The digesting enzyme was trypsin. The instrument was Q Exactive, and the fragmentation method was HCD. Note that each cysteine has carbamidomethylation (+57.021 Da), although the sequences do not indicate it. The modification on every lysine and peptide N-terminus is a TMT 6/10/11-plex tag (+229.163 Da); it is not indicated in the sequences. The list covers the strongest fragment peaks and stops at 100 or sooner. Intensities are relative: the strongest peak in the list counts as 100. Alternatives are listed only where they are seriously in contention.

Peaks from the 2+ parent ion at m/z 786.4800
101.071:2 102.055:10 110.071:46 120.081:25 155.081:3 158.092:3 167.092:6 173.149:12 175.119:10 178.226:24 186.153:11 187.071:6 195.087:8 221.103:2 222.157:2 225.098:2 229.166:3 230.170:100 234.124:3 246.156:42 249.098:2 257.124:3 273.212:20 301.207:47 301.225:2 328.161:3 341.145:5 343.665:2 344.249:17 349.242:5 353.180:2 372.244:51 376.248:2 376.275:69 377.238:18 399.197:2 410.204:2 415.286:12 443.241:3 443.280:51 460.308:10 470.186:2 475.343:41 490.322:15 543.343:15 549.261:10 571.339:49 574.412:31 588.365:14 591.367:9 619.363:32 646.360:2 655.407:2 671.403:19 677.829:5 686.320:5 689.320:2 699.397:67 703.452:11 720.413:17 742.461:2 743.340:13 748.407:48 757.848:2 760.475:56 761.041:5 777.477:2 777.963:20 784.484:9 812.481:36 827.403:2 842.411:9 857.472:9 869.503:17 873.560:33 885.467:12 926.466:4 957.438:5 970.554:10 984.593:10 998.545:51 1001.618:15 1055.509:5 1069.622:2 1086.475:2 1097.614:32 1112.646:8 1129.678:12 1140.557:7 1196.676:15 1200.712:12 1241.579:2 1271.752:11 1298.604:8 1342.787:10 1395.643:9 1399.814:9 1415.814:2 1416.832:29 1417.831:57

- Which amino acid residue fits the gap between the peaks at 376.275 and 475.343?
  A gap of 99.068 fits valine (V), residue mass 99.068.

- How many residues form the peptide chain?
  It contains 11 residues.

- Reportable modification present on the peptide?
  No modifications to list.

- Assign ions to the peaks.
  376.275: y1 +K, 475.343: y2 +V, 574.412: y3 +V, 703.452: y4 +E, 760.475: y5 +G, 873.560: y6 +L, 1001.618: y7 +Q, 1129.678: y8 +Q, 1200.712: y9 +A, 1271.752: y10 +A, 301.207: b1 +A, 372.244: b2 +A, 443.280: b3 +A, 571.339: b4 +Q, 699.397: b5 +Q, 812.481: b6 +L, 869.503: b7 +G, 998.545: b8 +E, 1097.614: b9 +V, 1196.676: b10 +V, 742.461: y5-H2O, 984.593: y7-NH3, 1112.646: y8-NH3, 273.212: a1, 344.249: a2, 415.286: a3, 543.343: a4, 671.403: a5, 784.484: a6, 970.554: a8, 1069.622: a9, 777.477: precursor-H2O(2+), 777.963: precursor-NH3(2+), 187.071: int. GE, 257.124: int. QQ, 328.161: int. AQQ, 399.197: int. AAQQ, 101.071: Imm-Q, 102.055: Imm-E, 230.170: tag ion

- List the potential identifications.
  {"AAAQQLGEVVK": "99%"}